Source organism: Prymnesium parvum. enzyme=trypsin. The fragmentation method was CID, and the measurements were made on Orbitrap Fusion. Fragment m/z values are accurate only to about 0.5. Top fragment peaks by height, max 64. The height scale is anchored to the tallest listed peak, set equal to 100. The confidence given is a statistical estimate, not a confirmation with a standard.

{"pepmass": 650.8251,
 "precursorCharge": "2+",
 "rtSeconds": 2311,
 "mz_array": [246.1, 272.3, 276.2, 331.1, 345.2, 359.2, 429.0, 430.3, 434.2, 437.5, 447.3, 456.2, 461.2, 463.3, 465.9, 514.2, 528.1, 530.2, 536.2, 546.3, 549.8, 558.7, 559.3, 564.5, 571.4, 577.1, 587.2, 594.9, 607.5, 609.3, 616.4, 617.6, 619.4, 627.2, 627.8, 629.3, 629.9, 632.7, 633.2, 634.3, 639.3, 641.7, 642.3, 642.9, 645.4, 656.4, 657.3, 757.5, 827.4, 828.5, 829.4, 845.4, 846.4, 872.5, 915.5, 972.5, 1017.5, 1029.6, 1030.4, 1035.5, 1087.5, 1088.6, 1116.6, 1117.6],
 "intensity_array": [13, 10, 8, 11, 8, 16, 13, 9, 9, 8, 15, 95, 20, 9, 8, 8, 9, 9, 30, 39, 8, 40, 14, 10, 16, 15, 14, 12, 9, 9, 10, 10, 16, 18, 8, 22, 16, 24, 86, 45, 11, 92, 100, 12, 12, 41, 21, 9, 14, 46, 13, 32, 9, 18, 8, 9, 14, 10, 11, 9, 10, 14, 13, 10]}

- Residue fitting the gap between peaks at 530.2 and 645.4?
  The two peaks differ by 115.2; this matches aspartate (D), residue mass 115.0.

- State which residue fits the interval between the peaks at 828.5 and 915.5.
  The separation is 87.0, consistent with serine (S) at residue mass 87.0.

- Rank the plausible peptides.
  {"IASGGSGDPAEIAR": 0.99}

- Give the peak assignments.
  642.3 [p-H2O++]; 828.5 [y8]; 656.4 [y6]; 558.7 [y12++]; 657.3 [y6 isotope]; 627.2 [b8-H2O]; 359.2 [y3]; 559.3 [y5]; 829.4 [y8 isotope]; 1116.6 [y12]; 246.1 [y2]; 645.4 [b8]; 1029.6 [y11]; 1117.6 [y12 isotope]; 272.3 [b3]; 530.2 [b7]; 972.5 [y10]; 915.5 [y9]